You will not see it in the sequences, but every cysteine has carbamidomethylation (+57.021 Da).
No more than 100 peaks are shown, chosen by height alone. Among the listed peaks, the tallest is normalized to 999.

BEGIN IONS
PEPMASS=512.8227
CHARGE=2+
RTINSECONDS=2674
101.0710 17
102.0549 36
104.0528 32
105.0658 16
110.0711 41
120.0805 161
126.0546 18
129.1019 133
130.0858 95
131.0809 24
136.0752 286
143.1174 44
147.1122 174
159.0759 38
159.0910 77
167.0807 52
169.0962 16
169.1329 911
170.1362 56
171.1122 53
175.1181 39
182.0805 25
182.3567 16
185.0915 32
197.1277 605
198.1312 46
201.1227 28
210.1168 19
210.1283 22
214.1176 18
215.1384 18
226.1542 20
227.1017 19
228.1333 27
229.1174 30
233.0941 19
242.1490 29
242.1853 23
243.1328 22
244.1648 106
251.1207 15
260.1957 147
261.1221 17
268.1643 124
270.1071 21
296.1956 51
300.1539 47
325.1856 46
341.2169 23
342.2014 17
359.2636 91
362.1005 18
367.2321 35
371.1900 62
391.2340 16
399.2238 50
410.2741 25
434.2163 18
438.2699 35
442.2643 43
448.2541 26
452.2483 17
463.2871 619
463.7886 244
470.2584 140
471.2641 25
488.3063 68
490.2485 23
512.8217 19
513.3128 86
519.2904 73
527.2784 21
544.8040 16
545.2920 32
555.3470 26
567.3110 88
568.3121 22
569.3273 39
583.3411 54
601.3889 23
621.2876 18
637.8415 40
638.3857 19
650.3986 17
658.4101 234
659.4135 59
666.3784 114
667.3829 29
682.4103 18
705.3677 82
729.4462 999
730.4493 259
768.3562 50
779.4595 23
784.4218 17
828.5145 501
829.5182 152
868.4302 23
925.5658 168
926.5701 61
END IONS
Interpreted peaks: 102.0549 -> imm(E), 129.1019 -> y1-H2O, 130.0858 -> y1-NH3, 143.1174 -> int. VA-CO, 147.1122 -> y1, 169.1329 -> a2, 170.1362 -> a2 iso1, 171.1122 -> int. VA, 197.1277 -> b2, 198.1312 -> b2 iso1, 201.1227 -> int. EV-CO, 215.1384 -> int. IE-CO, 228.1333 -> int. VAG, 229.1174 -> int. EV, 242.1490 -> int. AGI, 242.1853 -> y2-H2O, 243.1328 -> int. IE, 260.1957 -> y2, 268.1643 -> int. PVA, 296.1956 -> b3, 300.1539 -> int. GIE, 325.1856 -> int. PVAG, 341.2169 -> int. VAGI, 342.2014 -> int. IEV, 359.2636 -> y3, 367.2321 -> b4, 371.1900 -> int. AGIE, 399.2238 -> int. GIEV, 438.2699 -> int. PVAGI, 463.2871 -> y9^2, 463.7886 -> y9^2 iso1, 488.3063 -> y4, 512.8217 -> precursor^2, 567.3110 -> int. PVAGIE, 568.3121 -> int. PVAGIE iso1, 601.3889 -> y5, 638.3857 -> a7, 658.4101 -> y6, 659.4135 -> y6 iso1, 666.3784 -> b7, 667.3829 -> b7 iso1, 729.4462 -> y7, 730.4493 -> y7 iso1, 828.5145 -> y8, 829.5182 -> y8 iso1, 925.5658 -> y9, 926.5701 -> y9 iso1
What it could be:
#1 VPVAGIEVLK (0.99)
Modifications: none
Calculated mass: 1023.6328 Da
Protein: Uncharacterized protein LOC116300933 (LOC116300933, A0A6P8IGG1)
Position in protein: 181-190
Precursor neutral mass: 1023.631 Da
Looks chimeric with: TGYWAGFPK (2+, m/z 513.76): 159.0759 -> b2, 244.1648 -> y2, 391.2340 -> y3, 448.2541 -> y4, 519.2904 -> y5, 705.3677 -> y6, 868.4302 -> y7

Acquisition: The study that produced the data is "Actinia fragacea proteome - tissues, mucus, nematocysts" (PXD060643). The sample comes from Actinia fragacea. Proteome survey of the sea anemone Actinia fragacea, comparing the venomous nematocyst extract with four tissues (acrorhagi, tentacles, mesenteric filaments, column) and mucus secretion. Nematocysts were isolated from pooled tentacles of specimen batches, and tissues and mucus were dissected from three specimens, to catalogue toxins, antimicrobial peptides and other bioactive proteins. Sample details: extract: SDT buffer protein extract, trypsin digest. Protein cleavage by trypsin. Acquisition: HCD on Q Exactive HF.